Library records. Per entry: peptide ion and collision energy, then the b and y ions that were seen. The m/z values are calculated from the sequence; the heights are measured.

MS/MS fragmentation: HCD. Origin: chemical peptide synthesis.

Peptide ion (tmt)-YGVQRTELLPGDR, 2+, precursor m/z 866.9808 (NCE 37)
<peaks>
> 175.119:100 "y1"
> 347.167:3 "y3"
> 393.234:11 "b1"
> 444.220:28 "y4"
> 450.255:10 "b2"
> 532.290:7 "b7(2+)"
> 549.323:9 "b3"
> 557.304:5 "y5"
> 588.832:9 "b8(2+)"
> 645.374:13 "b9(2+)"
> 670.388:14 "y6"
> 670.868:4 "y12(2+)"
> 677.382:5 "b4"
> 693.901:4 "b10(2+)"
> 722.411:2 "b11(2+)"
> 779.925:43 "b12(2+)"
> 799.431:5 "y7"
> 833.483:4 "b5"
> 900.479:6 "y8"
> 934.531:3 "b6"
> 1063.573:9 "b7"
> 1176.657:5 "b8"
> 1289.741:7 "b9"
> 1558.843:13 "b12"
</peaks>

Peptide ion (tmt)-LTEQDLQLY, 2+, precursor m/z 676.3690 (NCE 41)
<peaks>
> 182.081:7 "y1"
> 295.165:3 "y2"
> 343.254:10 "b1"
> 444.302:10 "b2"
> 573.345:19 "b3"
> 701.403:9 "b4"
> 816.430:100 "b5"
> 929.514:11 "b6"
> 1057.573:5 "b7"
</peaks>

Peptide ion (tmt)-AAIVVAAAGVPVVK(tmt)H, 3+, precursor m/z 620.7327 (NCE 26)
<peaks>
> 156.077:13 "y1"
> 306.705:3 "y3(2+)"
> 404.766:89 "y5(2+)"
> 454.300:5 "y6(2+)"
> 482.811:4 "y7(2+)"
> 485.328:2 "b3"
> 513.335:8 "y2"
> 518.329:4 "y8(2+)"
> 553.848:2 "y9(2+)"
> 584.397:8 "b4"
> 612.403:6 "y3"
> 683.465:11 "b5"
> 711.471:3 "y4"
> 754.502:9 "b6"
> 808.524:100 "y5"
> 825.540:7 "b7"
> 853.061:5 "b14(2+)"
> 896.577:5 "b8"
> 907.593:2 "y6"
> 953.598:22 "b9"
> 964.614:7 "y7"
> 1035.651:2 "y8"
> 1052.667:14 "b10"
</peaks>

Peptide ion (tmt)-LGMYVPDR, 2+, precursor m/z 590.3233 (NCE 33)
<peaks>
> 175.119:100 "y1"
> 343.254:18 "b1"
> 387.199:13 "y3"
> 400.276:8 "b2"
> 486.267:3 "y4"
> 531.316:15 "b3"
> 649.330:5 "y5"
> 694.380:31 "b4"
> 780.371:2 "y6"
> 793.448:29 "b5"
> 837.392:17 "y7"
> 1005.528:24 "b7"
</peaks>

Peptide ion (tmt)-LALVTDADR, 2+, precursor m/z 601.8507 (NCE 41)
<peaks>
> 175.119:100 "y1"
> 290.146:5 "y2"
> 343.254:38 "b1"
> 361.183:74 "y3"
> 414.291:54 "b2"
> 476.210:4 "y4"
> 527.375:61 "b3"
> 577.258:6 "y5"
> 626.444:22 "b4"
> 676.326:7 "y6"
> 727.492:5 "b5"
> 789.410:8 "y7"
> 842.518:21 "b6"
> 860.447:17 "y8"
> 913.556:2 "b7"
> 1028.583:8 "b8"
</peaks>

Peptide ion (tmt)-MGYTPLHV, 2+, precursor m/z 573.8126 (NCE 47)
<peaks>
> 118.086:1 "y1"
> 255.145:64 "y2"
> 361.211:36 "b1"
> 368.229:4 "y3"
> 418.232:74 "b2"
> 465.282:2 "y4"
> 581.295:100 "b3"
> 682.343:74 "b4"
> 779.396:3 "b5"
> 892.480:5 "b6"
</peaks>

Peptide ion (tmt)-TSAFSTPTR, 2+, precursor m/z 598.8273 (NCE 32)
<peaks>
> 175.119:84 "y1"
> 276.167:3 "y2"
> 331.218:44 "b1"
> 373.219:26 "y3"
> 418.250:24 "b2"
> 474.267:10 "y4"
> 489.287:47 "b3"
> 561.299:17 "y5"
> 636.355:53 "b4"
> 708.367:20 "y6"
> 723.387:64 "b5"
> 779.405:25 "y7"
> 824.435:100 "b6"
> 866.437:56 "y8"
> 1022.536:35 "b8"
</peaks>

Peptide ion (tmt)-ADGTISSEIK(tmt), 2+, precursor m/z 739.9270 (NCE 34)
<peaks>
> 301.207:27 "b1"
> 376.276:63 "y1"
> 416.234:100 "b2"
> 473.256:10 "b3"
> 489.360:42 "y2"
> 574.303:38 "b4"
> 618.402:12 "y3"
> 687.387:38 "b5"
> 705.434:24 "y4"
> 774.419:19 "b6"
> 792.466:61 "y5"
> 861.452:12 "b7"
> 905.551:19 "y6"
> 990.494:48 "b8"
> 1006.598:8 "y7"
> 1063.620:67 "y8"
> 1103.578:29 "b9"
> 1178.647:28 "y9"
</peaks>

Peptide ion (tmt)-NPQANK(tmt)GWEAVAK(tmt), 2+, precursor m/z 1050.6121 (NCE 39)
<peaks>
> 344.213:100 "b1"
> 376.276:54 "y1"
> 441.266:7 "b2"
> 447.313:53 "y2"
> 546.381:14 "y3"
> 569.324:29 "b3"
> 617.418:28 "y4"
> 640.362:16 "b4"
> 673.913:5 "y8(2+)"
> 677.885:4 "b8(2+)"
> 730.935:5 "y9(2+)"
> 742.407:22 "b9(2+)"
> 746.461:10 "y5"
> 754.405:15 "b5"
> 766.453:10 "y10(2+)"
> 777.925:18 "b10(2+)"
> 827.459:4 "b11(2+)"
> 830.483:4 "y11(2+)"
> 879.009:44 "y12(2+)"
> 932.540:7 "y6"
> 989.562:22 "y7"
> 1111.662:12 "b6"
> 1168.684:6 "b7"
> 1483.806:6 "b9"
> 1531.900:5 "y10"
> 1554.843:4 "b10"
> 1653.911:4 "b11"
</peaks>